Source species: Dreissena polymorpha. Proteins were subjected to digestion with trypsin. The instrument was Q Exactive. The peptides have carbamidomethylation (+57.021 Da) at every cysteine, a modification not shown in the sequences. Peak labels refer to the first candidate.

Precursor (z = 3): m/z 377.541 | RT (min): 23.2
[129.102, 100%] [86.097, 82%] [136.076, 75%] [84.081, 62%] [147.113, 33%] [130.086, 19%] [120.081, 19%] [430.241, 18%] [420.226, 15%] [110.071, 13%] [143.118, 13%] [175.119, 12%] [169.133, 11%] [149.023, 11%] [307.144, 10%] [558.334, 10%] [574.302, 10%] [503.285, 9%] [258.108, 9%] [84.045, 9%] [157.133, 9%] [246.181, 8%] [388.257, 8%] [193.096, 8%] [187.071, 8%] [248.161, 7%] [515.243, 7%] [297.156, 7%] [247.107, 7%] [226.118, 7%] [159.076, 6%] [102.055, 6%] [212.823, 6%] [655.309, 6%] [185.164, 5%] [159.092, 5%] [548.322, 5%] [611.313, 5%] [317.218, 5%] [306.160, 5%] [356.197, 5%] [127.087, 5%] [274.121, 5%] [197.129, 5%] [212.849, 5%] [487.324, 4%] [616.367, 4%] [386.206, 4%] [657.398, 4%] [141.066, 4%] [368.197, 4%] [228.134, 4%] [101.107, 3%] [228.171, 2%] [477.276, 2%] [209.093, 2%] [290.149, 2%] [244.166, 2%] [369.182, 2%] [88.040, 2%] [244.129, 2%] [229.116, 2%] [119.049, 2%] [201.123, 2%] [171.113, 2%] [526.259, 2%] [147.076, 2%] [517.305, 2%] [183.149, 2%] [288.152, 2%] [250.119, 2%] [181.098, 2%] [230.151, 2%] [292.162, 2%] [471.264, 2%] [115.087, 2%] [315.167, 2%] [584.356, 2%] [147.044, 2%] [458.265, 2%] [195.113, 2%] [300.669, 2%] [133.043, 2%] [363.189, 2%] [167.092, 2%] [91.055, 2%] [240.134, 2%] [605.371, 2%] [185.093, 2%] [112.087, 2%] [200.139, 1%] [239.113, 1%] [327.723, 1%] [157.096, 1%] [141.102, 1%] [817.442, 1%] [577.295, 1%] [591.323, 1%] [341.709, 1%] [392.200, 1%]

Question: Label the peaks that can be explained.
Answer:
- y1-H2O, 129.10
- L/I immonium, 86.10
- K-NH3 immonium, 84.08
- y1, 147.11
- y1-NH3, 130.09
- y5, 503.29
- int(DAA), 258.11
- E-H2O immonium, 84.05
- y2, 246.18
- y4, 388.26
- b2, 187.07
- b5, 515.24
- b3-H2O, 297.16
- a2, 159.08
- E immonium, 102.06
- y3, 317.22
- b6-NH3 2+, 306.16
- y6, 616.37
- b4, 386.21
- b4-H2O, 368.20
- K immonium, 101.11
- y2-H2O, 228.17
- D immonium, 88.04
- b3, 315.17
- b4-NH3 2+, 185.09

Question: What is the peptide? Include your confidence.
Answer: ADKAEIDAAVK
Reliability: 99%

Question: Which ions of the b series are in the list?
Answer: b2, b3, b4 and b5.

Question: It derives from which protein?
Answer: glutamate--tRNA ligase (DPMN_099583, A0A9D4LF73), residues 798 to 808.

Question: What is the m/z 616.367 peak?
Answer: mz=616.367; ion=y6; description=the last 6 residues (IDAAVK), charge 1+

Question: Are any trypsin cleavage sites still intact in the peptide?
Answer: The sequence shows 1: after K3.